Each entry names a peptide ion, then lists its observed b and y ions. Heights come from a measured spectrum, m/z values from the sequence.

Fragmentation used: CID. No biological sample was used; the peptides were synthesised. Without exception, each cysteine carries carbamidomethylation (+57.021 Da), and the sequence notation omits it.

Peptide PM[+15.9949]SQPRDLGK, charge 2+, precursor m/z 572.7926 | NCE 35
204.134/17 (y2)
245.095/30 (b2)
294.677/5 (y5 2+)
317.218/83 (y3)
332.127/3 (b3)
343.203/4 (y6 2+)
407.233/4 (y7 2+)
432.245/8 (y4)
450.749/17 (y8 2+)
460.186/35 (b4)
471.229/7 (b8 2+)
557.239/43 (b5)
588.346/2 (y5)
685.399/80 (y6)
713.340/10 (b6)
813.458/5 (y7)
828.367/100 (b7)
900.490/49 (y8)
941.451/9 (b8)
998.472/14 (b9)
1047.525/5 (y9)

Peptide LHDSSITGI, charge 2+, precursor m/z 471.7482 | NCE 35
132.102/1 (y1)
189.123/49 (y2)
227.108/3 (b4 2+)
251.150/4 (b2)
290.171/73 (y3)
327.166/2 (b6 2+)
366.177/3 (b3)
377.690/6 (b7 2+)
403.255/8 (y4)
406.201/46 (b8 2+)
415.206/19 (y8 2+)
453.209/32 (b4)
490.287/3 (y5)
540.241/8 (b5)
577.319/2 (y6)
653.325/98 (b6)
692.346/3 (y7)
754.373/100 (b7)
811.394/56 (b8)
829.405/4 (y8)

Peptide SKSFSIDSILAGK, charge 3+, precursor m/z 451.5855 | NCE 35
138.089/1 (y3 2+)
147.113/3 (y1)
152.087/1 (b3 2+)
194.631/4 (y4 2+)
204.134/9 (y2)
216.134/13 (b2)
251.173/3 (y5 2+)
269.137/5 (b5 2+)
275.171/30 (y3)
294.689/11 (y6 2+)
303.166/23 (b3)
325.679/31 (b6 2+)
352.203/38 (y7 2+)
383.193/50 (b7 2+)
388.255/100 (y4)
408.745/18 (y8 2+)
426.709/23 (b8 2+)
452.261/1 (y9 2+)
483.251/29 (b9 2+)
501.340/20 (y5)
525.795/9 (y10 2+)
537.267/30 (b5)
539.793/10 (b10 2+)
569.311/7 (y11 2+)
575.311/12 (b11 2+)
588.372/34 (y6)
633.359/2 (y12 2+)
650.351/28 (b6)
703.398/59 (y7)
765.378/6 (b7)
816.483/2 (y8)
852.410/3 (b8)
903.515/1 (y9)
965.494/2 (b9)
1078.578/1 (b10)